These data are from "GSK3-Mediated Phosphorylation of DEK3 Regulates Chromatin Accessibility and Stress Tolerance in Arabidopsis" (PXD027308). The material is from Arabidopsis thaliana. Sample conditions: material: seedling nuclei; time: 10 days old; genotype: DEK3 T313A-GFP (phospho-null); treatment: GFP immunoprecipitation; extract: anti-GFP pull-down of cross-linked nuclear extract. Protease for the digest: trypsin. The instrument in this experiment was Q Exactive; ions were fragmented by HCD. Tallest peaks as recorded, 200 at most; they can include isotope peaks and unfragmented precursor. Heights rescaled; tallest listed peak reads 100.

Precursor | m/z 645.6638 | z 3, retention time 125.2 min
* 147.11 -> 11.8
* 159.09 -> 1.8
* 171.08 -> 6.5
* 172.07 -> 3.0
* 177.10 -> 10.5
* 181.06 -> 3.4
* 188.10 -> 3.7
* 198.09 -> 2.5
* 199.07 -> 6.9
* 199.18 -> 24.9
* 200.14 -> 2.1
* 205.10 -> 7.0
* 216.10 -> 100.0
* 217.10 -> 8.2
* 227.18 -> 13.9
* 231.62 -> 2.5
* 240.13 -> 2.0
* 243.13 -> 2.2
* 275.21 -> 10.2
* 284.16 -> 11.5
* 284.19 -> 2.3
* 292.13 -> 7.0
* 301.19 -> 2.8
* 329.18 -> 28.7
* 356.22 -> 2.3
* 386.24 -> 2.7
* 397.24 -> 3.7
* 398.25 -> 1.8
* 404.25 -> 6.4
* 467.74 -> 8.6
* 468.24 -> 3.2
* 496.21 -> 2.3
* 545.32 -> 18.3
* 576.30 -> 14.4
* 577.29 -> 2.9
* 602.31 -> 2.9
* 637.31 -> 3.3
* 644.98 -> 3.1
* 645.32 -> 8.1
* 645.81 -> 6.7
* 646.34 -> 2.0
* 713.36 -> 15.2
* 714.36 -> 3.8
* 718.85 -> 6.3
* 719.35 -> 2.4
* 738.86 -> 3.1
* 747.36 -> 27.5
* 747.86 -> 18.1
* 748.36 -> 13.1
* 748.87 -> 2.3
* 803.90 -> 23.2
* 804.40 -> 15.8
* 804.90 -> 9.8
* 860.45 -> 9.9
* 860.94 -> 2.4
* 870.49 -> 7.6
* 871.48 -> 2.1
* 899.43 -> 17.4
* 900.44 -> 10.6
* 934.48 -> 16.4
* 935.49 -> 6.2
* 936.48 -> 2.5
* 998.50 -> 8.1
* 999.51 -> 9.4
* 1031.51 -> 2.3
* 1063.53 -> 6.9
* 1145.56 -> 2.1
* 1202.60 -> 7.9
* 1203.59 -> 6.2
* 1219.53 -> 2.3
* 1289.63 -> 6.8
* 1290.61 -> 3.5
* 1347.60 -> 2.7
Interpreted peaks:
m/z 147.11: y1+ +K
m/z 275.21: y2+ +K
m/z 404.25: y3+ +E
m/z 576.30: y5+ +GD
m/z 713.36: y6+ +H
m/z 899.43: y7+ +W
m/z 998.50: y8+ +V
m/z 1145.56: y9+ +F
m/z 1202.60: y10+ +G
m/z 1289.63: y11+ +S
m/z 718.85: y12++ +F
m/z 747.36: y13++ +G
m/z 803.90: y14++ +L
m/z 860.45: y15++ +I
m/z 216.10: b2+ +TN
m/z 329.18: b3+ +I
m/z 386.24: y3-H2O+
m/z 198.09: b2-H2O+
m/z 199.07: b2-NH3+
m/z 188.10: a2+
m/z 301.19: a3+
m/z 177.10: internal GF-CO
m/z 199.18: internal IL-CO
m/z 205.10: internal GF
m/z 227.18: internal IL
m/z 292.13: internal GFS
m/z 159.09: immonium W
m/z 217.10: b2+ M+1
m/z 714.36: y6+ M+1
m/z 719.35: y12++ M+1
m/z 747.86: y13++ M+1
m/z 748.36: y13++ M+2
m/z 748.87: y13++ M+3
m/z 804.40: y14++ M+1
m/z 804.90: y14++ M+2
m/z 900.44: y7+ M+1
m/z 999.51: y8+ M+1
m/z 1203.59: y10+ M+1
Ranking:
1. TNILGFSGFVWHGDEKK (very high)
PTMs: none | Calculated monoisotopic mass: 1933.9686 Da | Explained intensity: 75%